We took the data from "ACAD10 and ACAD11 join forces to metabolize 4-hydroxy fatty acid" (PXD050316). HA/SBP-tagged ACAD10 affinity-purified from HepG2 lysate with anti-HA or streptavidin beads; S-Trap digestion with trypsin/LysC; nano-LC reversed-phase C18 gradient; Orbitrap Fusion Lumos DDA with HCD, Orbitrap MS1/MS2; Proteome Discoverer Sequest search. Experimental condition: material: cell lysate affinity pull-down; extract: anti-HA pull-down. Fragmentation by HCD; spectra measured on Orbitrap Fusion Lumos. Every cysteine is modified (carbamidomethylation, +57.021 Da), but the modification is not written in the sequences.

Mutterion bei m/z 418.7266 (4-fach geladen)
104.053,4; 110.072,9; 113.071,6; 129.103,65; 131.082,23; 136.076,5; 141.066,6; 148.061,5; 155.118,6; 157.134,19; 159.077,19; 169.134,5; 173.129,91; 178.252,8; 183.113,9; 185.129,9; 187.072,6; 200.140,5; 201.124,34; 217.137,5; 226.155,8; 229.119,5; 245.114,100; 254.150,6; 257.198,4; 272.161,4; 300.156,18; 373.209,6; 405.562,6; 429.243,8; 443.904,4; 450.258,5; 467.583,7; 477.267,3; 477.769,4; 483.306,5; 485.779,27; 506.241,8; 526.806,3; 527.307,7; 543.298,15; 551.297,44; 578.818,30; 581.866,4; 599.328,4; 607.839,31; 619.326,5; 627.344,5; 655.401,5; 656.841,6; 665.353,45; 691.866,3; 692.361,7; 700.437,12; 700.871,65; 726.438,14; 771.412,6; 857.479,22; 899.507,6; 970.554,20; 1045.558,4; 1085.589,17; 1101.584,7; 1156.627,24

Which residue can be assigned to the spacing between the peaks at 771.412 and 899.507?
The step is 128.095; lysine (K) has residue mass 128.095 and matches it.

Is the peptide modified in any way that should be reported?
Negative.

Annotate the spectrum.
y1 148.061, y2 245.114, y3 373.209, y6 771.412, y7 899.507, y7++ 450.258, y8 970.554, y8++ 485.779, y9 1101.584, y9++ 551.297, y10++ 607.839, y10+++ 405.562, y11++ 665.353, y11+++ 443.904, y12++ 700.871, y12+++ 467.583, b2 159.077, b3 272.161, y8-NH3++ 477.267, y10-NH3++ 599.328, y11-NH3++ 656.841, y12-H2O++ 691.866, y12-NH3++ 692.361, b2-H2O 141.066, b3-H2O 254.150, a2 131.082, int(LA-CO) 157.134, int(SL-CO) 173.129, int(SL-H2O) 183.113, int(LA) 185.129, int(AD) 187.072, int(AK) 200.140, int(SL) 201.124, int(KP) 226.155, int(DI) 229.119, int(LAD) 300.156, int(KRNQ) 527.307, immonium M 104.053, y8-NH3++ 13C 477.769

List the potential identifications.
ASLADIMAKRNQKPE
Probability correct: 0.99

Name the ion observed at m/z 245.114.
The m/z 245.114 peak is y2, meaning the last 2 residues (PE), charge 1+.